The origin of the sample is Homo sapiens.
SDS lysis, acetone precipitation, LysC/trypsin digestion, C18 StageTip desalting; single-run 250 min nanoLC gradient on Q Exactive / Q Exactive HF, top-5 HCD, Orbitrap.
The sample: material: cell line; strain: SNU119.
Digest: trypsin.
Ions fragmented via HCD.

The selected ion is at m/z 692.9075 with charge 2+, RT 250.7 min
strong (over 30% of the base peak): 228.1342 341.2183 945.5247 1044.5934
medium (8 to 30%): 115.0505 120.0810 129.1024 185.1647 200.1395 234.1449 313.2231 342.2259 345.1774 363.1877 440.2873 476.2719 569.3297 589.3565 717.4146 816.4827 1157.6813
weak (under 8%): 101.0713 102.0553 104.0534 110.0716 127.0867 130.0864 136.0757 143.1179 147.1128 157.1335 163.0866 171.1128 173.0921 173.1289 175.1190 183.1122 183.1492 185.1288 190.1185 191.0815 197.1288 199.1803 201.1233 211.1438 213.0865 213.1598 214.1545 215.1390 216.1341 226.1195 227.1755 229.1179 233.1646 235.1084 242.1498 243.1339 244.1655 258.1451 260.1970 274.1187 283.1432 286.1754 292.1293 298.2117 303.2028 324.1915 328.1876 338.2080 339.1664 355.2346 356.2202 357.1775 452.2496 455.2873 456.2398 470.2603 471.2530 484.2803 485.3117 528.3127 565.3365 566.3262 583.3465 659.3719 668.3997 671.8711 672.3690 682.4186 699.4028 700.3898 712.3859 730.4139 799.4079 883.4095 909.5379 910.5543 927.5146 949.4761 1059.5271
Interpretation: [Carbamyl]-ALLVEVQLLESK
Certainty: secure
Mods: carbamylation on the N-terminus; Elemental formula: C62H109N15O20; Theoretical neutral mass: 1383.7973 Da; Matched intensity: 77%; Bonds covered: 11 of 11; Protein match: 26S proteasome non-ATPase regulatory subunit 11 (PSMD11, O00231); Location: 164-175; Organism: Homo sapiens; Measured neutral mass: 1383.800 Da; Stretches of unproven order: none
Annotated peaks:
- 228.1342: b_2
- 341.2183: b_3
- 945.5247: y_8
- 1044.5934: y_9
- 440.2873: b_4
- 816.4827: y_7
- 345.1774: y_3-H2O
- 234.1449: y_2
- 363.1877: y_3
- 569.3297: b_5
- 476.2719: y_4
- 200.1395: a_2
- 589.3565: y_5
- 129.1024: y_1-H2O
- 717.4146: y_6
- 1157.6813: y_10
- 115.0505: b_1
- 313.2231: a_3
- 185.1647: int. LV-CO
- 470.2603: int. EVQL
- 147.1128: y_1
- 227.1755: int. LL
- 357.1775: int. EVQ
- 668.3997: b_6
- 199.1803: int. LL-CO
- 229.1179: int. VE
- 700.3898: y_6-NH3
- 242.1498: int. QL
- 213.1598: int. LV
- 927.5146: y_8-H2O
- 339.1664: int. EVQ-H2O
- 130.0864: y_1-NH3
- 909.5379: b_8
- 101.0713: imm Q
- 201.1233: int. VE-CO
- 214.1545: int. QL-CO
- 216.1341: y_2-H2O
- 699.4028: y_6-H2O
- 455.2873: int. LLVE
- 102.0553: imm E
- 215.1390: int. LE-CO
- 243.1339: int. LE
- 355.2346: int. QLL
- 484.2803: int. QLLE
- 328.1876: int. VEV
- 356.2202: int. LLE
- 338.2080: int. LLE-H2O